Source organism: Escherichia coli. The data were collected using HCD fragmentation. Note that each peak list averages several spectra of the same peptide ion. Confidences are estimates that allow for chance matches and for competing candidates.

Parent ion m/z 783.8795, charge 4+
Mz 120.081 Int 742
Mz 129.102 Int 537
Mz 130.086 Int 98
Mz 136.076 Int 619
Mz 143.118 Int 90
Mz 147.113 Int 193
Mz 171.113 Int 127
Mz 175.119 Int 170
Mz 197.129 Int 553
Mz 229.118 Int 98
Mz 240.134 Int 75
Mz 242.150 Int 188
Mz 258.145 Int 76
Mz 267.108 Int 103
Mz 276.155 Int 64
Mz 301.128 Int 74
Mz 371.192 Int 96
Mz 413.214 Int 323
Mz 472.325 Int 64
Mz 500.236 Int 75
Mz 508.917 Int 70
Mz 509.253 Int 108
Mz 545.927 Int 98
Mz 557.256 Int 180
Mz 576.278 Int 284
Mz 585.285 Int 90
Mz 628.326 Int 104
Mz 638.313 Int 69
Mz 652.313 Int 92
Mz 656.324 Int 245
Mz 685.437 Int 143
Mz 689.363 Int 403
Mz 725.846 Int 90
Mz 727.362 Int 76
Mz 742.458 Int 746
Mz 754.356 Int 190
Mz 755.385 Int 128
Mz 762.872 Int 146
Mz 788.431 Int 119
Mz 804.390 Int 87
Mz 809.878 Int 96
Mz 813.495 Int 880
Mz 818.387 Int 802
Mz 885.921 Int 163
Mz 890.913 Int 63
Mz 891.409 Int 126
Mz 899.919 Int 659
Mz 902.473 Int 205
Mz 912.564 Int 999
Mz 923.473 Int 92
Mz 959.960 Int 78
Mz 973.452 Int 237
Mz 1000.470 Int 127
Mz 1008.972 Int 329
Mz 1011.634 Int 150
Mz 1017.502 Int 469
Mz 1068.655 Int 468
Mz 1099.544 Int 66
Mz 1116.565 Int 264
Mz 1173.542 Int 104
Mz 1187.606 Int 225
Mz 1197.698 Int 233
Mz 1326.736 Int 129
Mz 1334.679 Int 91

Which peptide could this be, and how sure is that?
KQWHETLHDQFGQYFAVDNVLYHEK
Assignment confidence: 0.99

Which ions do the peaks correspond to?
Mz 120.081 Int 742 b2-H2O²⁺
Mz 129.102 Int 537 y1-H2O
Mz 130.086 Int 98 y1-NH3
Mz 136.076 Int 619 imm(Y)
Mz 143.118 Int 90 int. AV-CO
Mz 147.113 Int 193 y1
Mz 171.113 Int 127 int. AV
Mz 175.119 Int 170 none
Mz 197.129 Int 553 none
Mz 229.118 Int 98 none
Mz 240.134 Int 75 b2-NH3
Mz 242.150 Int 188 none
Mz 258.145 Int 76 y2-H2O
Mz 267.108 Int 103 int. HE
Mz 276.155 Int 64 y2
Mz 301.128 Int 74 int. YH
Mz 371.192 Int 96 none
Mz 413.214 Int 323 y3
Mz 472.325 Int 64 none
Mz 500.236 Int 75 none
Mz 508.917 Int 70 none
Mz 509.253 Int 108 y8²⁺
Mz 545.927 Int 98 b13³⁺
Mz 557.256 Int 180 none
Mz 576.278 Int 284 y4
Mz 585.285 Int 90 none
Mz 628.326 Int 104 none
Mz 638.313 Int 69 none
Mz 652.313 Int 92 b10²⁺
Mz 656.324 Int 245 none
Mz 685.437 Int 143 none
Mz 689.363 Int 403 y5
Mz 725.846 Int 90 b11²⁺
Mz 727.362 Int 76 none
Mz 742.458 Int 746 none
Mz 754.356 Int 190 b12²⁺
Mz 755.385 Int 128 none
Mz 762.872 Int 146 none
Mz 788.431 Int 119 y6
Mz 804.390 Int 87 y13-H2O²⁺
Mz 809.878 Int 96 b13-NH3²⁺
Mz 813.495 Int 880 none
Mz 818.387 Int 802 b13²⁺
Mz 885.921 Int 163 none
Mz 890.913 Int 63 b14-H2O²⁺
Mz 891.409 Int 126 b14-NH3²⁺
Mz 899.919 Int 659 b14²⁺
Mz 902.473 Int 205 y7
Mz 912.564 Int 999 none
Mz 923.473 Int 92 b7
Mz 959.960 Int 78 none
Mz 973.452 Int 237 b15²⁺
Mz 1000.470 Int 127 y8-NH3
Mz 1008.972 Int 329 b16²⁺
Mz 1011.634 Int 150 none
Mz 1017.502 Int 469 y8
Mz 1068.655 Int 468 none
Mz 1099.544 Int 66 y9-NH3
Mz 1116.565 Int 264 y9
Mz 1173.542 Int 104 none
Mz 1187.606 Int 225 y10
Mz 1197.698 Int 233 none
Mz 1326.736 Int 129 none
Mz 1334.679 Int 91 y11

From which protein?
Polyamine aminopropyltransferase (speE, P09158), residues 5 to 29.

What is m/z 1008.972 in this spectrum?
m/z: 1008.972 | Ion: b16²⁺ | Description: the first 16 residues (KQWHETLHDQFGQYFA), charge 2+

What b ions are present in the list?
b7, b10, b11, b12, b13, b14, b15 and b16.

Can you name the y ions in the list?
y1, y2, y3, y4, y5, y6, y7, y8, y9, y10 and y11.